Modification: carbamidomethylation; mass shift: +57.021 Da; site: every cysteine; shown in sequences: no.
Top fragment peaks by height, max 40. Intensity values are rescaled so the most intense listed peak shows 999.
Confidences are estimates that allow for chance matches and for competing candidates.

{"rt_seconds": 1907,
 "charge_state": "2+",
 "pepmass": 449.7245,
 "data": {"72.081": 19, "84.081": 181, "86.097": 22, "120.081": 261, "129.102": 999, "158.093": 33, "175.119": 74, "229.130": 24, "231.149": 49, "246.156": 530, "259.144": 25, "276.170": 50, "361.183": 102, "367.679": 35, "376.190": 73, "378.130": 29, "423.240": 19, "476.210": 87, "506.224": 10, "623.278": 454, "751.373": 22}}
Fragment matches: Imm-K-NH3 = 84.08 | Imm-F = 120.08 | y1-NH3 = 158.09 | y1 = 175.12 | y2-NH3 = 229.13 | y2 = 246.16 | b2-NH3 = 259.14 | b2 = 276.17 | y3 = 361.18 | y6-NH3^2+ = 367.68 | y6^2+ = 376.19 | internal-FDD = 378.13 | b3 = 423.24 | y4 = 476.21 | internal-KFDD = 506.22 | y5 = 623.28 | y6 = 751.37
Hits: {"FKFDDAR": "very strong"}
PTMs: none | Calculated mass: 897.4345 Da | Backbone bonds with an ion: 6 of 6 | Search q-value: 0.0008 | Taxon: Dreissena polymorpha | Observed mass: 897.434 Da | Order not fixed by the main ion series: none

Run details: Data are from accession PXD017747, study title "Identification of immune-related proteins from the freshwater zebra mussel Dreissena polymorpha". Taxonomy: Dreissena polymorpha. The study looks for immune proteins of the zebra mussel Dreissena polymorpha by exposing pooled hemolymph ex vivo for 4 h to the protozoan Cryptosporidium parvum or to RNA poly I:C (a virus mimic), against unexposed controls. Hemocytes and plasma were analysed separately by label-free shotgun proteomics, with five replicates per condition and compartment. The digesting enzyme was trypsin. Analysis was carried out on Q Exactive HF.